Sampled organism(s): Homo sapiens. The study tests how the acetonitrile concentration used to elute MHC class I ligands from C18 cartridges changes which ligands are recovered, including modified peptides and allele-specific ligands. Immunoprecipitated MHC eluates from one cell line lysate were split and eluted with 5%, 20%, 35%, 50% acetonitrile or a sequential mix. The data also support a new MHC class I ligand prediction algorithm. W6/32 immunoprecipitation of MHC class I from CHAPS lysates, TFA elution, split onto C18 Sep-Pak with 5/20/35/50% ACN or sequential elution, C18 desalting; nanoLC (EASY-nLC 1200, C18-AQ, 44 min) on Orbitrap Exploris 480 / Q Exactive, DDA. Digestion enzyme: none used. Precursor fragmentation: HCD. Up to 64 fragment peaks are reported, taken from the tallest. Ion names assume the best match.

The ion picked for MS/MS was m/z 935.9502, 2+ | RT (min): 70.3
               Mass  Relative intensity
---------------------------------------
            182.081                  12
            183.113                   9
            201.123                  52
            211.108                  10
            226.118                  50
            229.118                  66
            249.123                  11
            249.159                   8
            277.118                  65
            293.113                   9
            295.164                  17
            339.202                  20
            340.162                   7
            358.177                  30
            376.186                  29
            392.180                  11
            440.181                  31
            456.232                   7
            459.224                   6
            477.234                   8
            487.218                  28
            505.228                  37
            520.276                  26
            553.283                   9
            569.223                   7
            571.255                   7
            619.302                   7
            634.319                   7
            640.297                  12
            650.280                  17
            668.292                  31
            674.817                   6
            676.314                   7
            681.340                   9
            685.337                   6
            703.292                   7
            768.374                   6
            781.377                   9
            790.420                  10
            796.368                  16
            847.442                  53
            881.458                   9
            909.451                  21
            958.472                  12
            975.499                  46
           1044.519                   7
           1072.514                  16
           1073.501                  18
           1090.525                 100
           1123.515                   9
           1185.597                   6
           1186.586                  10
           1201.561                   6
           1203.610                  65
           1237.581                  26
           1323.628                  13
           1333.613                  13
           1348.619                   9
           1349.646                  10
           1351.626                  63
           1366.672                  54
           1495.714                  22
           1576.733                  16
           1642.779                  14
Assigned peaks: 182.081 y1, 201.123 a2, 211.108 b2-H2O, 226.118 int(PQ), 229.118 b2, 249.123 int(FE-CO), 277.118 int(FE), 293.113 int(EY), 295.164 y2, 339.202 int(PQL), 340.162 int(NPQ), 358.177 b3-H2O, 376.186 b3, 392.180 int(YID), 440.181 int(FEY), 456.232 int(QGRN), 477.234 a4, 487.218 b4-H2O, 505.228 b4, 520.276 y4, 634.319 y5, 640.297 a5, 650.280 b5-H2O, 668.292 b5, 676.314 b11++, 781.377 b6, 790.420 y6, 847.442 y7, 958.472 y8-NH3, 975.499 y8, 1072.514 y9-H2O, 1073.501 y9-NH3, 1090.525 y9, 1185.597 y10-H2O, 1186.586 y10-NH3, 1203.610 y10, 1237.581 b10, 1323.628 a11, 1333.613 b11-H2O, 1349.646 y11-NH3, 1351.626 b11, 1366.672 y11, 1495.714 y12, 1576.733 b13, 1642.779 y13
Sequences that fit: {"EVFEYIDQGRNPQLY": "99%"}
Mods: none
Formula: C85H123N21O27
Precursor error: -2.1 ppm
Protein: Mediator of RNA polymerase II transcription subunit 10 (MED10, Q9BTT4)
Protein positions: 66-80
Taxon: Homo sapiens
Observed mass: 1869.886 Da
Residues the ladder does not order: E1-V2, P12-Q13